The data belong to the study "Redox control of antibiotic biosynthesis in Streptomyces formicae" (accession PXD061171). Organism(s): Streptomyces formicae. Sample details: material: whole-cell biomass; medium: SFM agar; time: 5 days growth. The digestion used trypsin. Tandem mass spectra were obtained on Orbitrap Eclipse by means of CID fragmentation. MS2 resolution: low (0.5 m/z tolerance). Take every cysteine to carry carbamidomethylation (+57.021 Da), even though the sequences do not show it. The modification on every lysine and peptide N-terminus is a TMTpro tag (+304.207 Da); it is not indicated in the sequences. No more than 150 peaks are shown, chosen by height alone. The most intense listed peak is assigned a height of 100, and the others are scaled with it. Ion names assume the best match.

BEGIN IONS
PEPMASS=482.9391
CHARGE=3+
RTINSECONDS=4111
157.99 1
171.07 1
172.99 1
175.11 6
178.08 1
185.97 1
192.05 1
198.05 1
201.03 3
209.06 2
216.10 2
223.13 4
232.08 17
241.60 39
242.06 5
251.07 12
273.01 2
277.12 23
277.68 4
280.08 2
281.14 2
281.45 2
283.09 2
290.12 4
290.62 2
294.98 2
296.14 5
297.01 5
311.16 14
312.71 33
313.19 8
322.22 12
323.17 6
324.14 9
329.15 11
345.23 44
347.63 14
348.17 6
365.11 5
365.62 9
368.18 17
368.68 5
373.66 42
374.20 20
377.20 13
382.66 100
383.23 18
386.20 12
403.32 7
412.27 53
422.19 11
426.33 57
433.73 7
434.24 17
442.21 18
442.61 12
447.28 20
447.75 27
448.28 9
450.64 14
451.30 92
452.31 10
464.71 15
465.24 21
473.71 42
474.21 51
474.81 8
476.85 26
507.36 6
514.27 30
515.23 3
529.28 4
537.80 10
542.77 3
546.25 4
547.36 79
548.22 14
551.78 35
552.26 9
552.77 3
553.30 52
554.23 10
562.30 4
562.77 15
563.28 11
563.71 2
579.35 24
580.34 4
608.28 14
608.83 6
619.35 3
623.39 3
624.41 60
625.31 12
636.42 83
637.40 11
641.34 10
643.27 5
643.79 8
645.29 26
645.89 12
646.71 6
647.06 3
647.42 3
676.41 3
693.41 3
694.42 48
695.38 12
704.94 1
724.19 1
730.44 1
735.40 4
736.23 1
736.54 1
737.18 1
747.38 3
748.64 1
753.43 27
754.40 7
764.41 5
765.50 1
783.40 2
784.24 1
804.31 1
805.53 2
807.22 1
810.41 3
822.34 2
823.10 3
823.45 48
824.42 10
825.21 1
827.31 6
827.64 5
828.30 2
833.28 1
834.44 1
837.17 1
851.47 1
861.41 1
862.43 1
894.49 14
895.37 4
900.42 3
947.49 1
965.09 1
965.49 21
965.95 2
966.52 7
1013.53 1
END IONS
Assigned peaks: y1 (175.11), y2 (232.08), y4(2+) (241.60), y5(2+) (277.12), y6(2+) (312.71), y3 (345.23), y7(2+) (377.20), b1 (434.24), b5(2+) (447.75), y4-NH3 (465.24), b6-H2O(2+) (474.21), y9(2+) (507.36), b2 (547.36), b2 13C (548.22), b7(2+) (551.78), y5 (553.30), y5 13C (554.23), b8(2+) (608.28), y6 (624.41), y6 13C (625.31), b3-H2O (676.41), b3 (694.42), b3 13C (695.38), y7-H2O (735.40), y7-H2O 13C (736.23), y7 (753.43), y7 13C (754.40), b4 (823.45), b4 13C (824.42), b5 (894.49), b5 13C (895.37), y8 (900.42), b6 (965.49)
Best candidate: ELFEAAHLGR - 99%
PTMs: only the fixed ones; Theoretical neutral mass: 1445.7952 Da; Bonds covered: 9 of 9; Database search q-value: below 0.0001; Protein's organism: Streptomyces formicae; Residues whose order the peaks leave open: none